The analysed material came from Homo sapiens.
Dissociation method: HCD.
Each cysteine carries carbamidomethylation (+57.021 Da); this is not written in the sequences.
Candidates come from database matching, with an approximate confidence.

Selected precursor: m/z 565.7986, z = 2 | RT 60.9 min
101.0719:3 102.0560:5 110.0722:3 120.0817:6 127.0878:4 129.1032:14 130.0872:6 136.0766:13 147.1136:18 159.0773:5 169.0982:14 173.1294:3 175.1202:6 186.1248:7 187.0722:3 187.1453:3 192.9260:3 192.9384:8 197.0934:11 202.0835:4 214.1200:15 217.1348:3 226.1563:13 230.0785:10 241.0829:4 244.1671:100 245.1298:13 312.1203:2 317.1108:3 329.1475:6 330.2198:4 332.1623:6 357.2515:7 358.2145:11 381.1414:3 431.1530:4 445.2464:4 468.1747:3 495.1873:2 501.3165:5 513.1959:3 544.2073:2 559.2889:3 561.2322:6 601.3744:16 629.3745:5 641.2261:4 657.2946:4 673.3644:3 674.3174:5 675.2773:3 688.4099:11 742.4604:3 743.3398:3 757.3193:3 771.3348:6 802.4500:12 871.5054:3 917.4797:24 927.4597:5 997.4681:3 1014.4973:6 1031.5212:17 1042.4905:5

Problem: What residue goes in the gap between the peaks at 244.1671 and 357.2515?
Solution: Spacing 113.0844 -> leucine or isoleucine (L/I), residue mass 113.0841.

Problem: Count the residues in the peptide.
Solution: It contains 10 residues.

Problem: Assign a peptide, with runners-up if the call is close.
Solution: VNDNSPFIPK
ID confidence: 99%

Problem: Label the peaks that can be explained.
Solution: 120.0817 [immonium F], 129.1032 [y1-H2O+], 130.0872 [y1-NH3+], 147.1136 [y1+], 186.1248 [a2+], 197.0934 [b2-NH3+], 202.0835 [internal-NS], 214.1200 [b2+], 217.1348 [internal-PF-CO], 226.1563 [y2-H2O+], 230.0785 [internal-ND], 244.1671 [y2+], 245.1298 [internal-PF], 312.1203 [b3-NH3+], 317.1108 [internal-DNS], 329.1475 [b3+], 332.1623 [internal-SPF], 357.2515 [y3+], 358.2145 [internal-PFI], 431.1530 [internal-NDNS], 445.2464 [internal-SPFI], 513.1959 [b5-NH3+], 601.3744 [y5+], 688.4099 [y6+], 757.3193 [b7-NH3+], 802.4500 [y7+], 917.4797 [y8+], 1014.4973 [y9-NH3+], 1031.5212 [y9+]